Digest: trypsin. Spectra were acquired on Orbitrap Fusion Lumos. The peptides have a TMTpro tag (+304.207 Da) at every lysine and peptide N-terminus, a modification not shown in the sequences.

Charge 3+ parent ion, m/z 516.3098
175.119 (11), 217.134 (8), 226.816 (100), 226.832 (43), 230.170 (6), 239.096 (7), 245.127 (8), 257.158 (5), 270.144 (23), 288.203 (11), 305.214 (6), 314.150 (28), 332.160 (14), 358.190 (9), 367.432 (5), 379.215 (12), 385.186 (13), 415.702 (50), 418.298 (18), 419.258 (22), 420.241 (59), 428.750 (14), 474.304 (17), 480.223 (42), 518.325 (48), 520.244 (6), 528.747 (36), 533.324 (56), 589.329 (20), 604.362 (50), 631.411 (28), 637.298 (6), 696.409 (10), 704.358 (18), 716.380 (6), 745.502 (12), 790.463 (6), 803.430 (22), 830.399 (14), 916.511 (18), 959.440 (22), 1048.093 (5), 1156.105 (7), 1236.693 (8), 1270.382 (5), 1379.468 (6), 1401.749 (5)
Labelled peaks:
* 175.119 = y1
* 474.304 = y4
* 589.329 = y5
* 704.358 = y6
* 803.430 = y7
* 916.511 = y8
* 419.258 = b1
* 518.325 = b2
* 631.411 = b3
* 257.158 = y2-NH3
* 305.214 = cleaved tag
Sequences that fit:
1. NVLLVDDSIVR (confidence 99%)
Formula: C62[13C]7H120N16[15N]2O21 | Calculated monoisotopic mass: 1545.9051 Da | Precursor mass error: +1.6 ppm | Backbone bonds with an ion: 8 of 10 | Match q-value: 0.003 | Measured neutral mass: 1545.908 Da